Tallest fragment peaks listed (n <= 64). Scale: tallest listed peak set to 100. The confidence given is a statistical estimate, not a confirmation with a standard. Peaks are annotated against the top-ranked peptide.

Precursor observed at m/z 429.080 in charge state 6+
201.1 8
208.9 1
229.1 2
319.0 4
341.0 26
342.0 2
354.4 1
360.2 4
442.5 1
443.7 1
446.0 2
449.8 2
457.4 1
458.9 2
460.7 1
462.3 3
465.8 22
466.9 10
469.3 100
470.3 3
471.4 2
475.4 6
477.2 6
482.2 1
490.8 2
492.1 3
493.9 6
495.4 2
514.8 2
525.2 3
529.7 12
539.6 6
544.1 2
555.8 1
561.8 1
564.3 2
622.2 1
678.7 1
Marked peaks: 465.8 is y9²⁺ | 539.6 is y10²⁺ | 201.1 is a2
Interpretation: DIVKHNPHSITIHFGGSKGKKIR - near certain
Share of listed intensity explained: 14% | Bonds covered: 2 of 22 | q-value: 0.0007 | Neutral mass: 2568.436 Da | Order not shown by the fragments: D1-H13, G15-R23

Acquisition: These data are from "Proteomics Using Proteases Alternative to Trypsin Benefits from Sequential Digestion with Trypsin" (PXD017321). Sample source (organism): Schizosaccharomyces pombe OY26. Experimental condition: strain: oy26; material: whole cell lysate; extract: in-gel digest with AspN. Enzymatic digestion was performed using Asp-N. Instrument used: LTQ Orbitrap Elite. Fragmentation used: CID. Fragment m/z values are accurate only to about 0.5.